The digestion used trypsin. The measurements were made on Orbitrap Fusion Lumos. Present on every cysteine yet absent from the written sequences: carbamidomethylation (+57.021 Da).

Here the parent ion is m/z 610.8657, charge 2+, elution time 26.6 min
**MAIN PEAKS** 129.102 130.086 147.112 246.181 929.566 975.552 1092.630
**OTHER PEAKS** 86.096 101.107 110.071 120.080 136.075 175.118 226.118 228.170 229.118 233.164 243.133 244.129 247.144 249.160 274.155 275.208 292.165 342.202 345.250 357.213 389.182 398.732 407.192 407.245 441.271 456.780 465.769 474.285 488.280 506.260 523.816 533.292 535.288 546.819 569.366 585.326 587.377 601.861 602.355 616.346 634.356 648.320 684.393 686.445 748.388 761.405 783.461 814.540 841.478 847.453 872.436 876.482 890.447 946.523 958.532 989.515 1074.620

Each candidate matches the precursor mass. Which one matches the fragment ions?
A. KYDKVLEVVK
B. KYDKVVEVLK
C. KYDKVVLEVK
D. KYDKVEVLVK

A fits best.

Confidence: 99%
Annotation: imm(L/I) at 86.096, a1 at 101.107, y1-H2O at 129.102, y1-NH3 at 130.086, imm(Y) at 136.075, y1 at 147.112, y2-H2O at 228.170, internal EV at 229.118, internal LE at 243.133, internal DK at 244.129, y2 at 246.181, b2-H2O at 274.155, b2 at 292.165, internal VLE at 342.202, y3 at 345.250, b3-H2O at 389.182, b3 at 407.192, internal VLEV at 441.271, b8++ at 488.280, internal YDKV at 506.260, b4 at 535.288, y9++ at 546.819, y5-H2O at 569.366, y5 at 587.377, prec-H2O++ at 601.861, prec-NH3++ at 602.355, b5-H2O at 616.346, b5 at 634.356, y6 at 686.445, y7 at 814.540, b7 at 876.482, y8 at 929.566, b8-NH3 at 958.532, b8 at 975.552, b9 at 1074.620, y9 at 1092.630